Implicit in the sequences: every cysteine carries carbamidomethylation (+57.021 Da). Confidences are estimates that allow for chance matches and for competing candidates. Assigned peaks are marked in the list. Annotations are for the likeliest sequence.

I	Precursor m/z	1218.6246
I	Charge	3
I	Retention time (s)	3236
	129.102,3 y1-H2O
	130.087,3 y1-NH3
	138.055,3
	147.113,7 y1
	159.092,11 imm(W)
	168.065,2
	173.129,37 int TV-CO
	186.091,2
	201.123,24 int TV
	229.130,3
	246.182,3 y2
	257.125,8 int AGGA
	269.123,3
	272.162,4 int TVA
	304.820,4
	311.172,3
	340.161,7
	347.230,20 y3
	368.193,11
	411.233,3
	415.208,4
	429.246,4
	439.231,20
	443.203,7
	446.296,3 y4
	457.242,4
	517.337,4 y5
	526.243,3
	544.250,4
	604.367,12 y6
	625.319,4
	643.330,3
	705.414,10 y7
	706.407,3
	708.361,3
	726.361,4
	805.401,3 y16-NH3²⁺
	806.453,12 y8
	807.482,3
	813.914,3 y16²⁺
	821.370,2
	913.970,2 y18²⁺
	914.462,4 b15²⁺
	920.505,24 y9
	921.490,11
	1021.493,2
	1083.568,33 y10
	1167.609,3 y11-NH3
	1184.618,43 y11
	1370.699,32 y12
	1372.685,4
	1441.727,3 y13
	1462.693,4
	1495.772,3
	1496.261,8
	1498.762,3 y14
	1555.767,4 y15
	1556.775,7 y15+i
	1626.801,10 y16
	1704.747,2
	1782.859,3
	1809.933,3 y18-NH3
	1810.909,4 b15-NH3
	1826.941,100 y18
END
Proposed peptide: KRRAVGIWHCGSCMKTVAGGAWTYNTTSAVTVK (prob. 90%)
Modified residues: only the fixed ones
Intensity explained: 75%
Backbone bonds with an ion: 17 of 32
Stretches of unproven order: K1-K15, T16-V17

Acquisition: This one is from Homo sapiens. Conditions of this sample: material: liver tissue; method: LC-MS/MS, Q Exactive HF. Peptides were fragmented with HCD.